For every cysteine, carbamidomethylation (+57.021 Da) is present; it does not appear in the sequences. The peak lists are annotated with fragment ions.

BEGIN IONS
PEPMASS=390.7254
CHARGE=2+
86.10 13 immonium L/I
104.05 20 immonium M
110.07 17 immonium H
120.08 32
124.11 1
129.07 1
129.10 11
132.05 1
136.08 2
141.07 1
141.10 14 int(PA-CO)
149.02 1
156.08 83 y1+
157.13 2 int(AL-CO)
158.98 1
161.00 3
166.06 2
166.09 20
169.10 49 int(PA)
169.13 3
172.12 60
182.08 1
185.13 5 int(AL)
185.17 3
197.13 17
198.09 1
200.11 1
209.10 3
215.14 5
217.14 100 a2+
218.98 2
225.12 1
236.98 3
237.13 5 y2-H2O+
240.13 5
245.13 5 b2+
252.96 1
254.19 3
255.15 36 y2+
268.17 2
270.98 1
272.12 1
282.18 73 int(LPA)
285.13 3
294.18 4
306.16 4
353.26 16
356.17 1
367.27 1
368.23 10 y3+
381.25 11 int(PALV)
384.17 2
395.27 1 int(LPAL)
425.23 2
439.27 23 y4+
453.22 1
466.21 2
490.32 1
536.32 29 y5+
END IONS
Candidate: MLPALVH 99%
Molecular formula: C36H61N9O8S | Mass error: -0.2 ppm | Bond coverage: 5 of 6 | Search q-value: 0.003 | Taxon: Caenorhabditis elegans | Precursor neutral mass: 779.436 Da | Cleavage: one end was not made by the enzyme

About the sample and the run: organism=Caenorhabditis elegans. The digestion used chymotrypsin.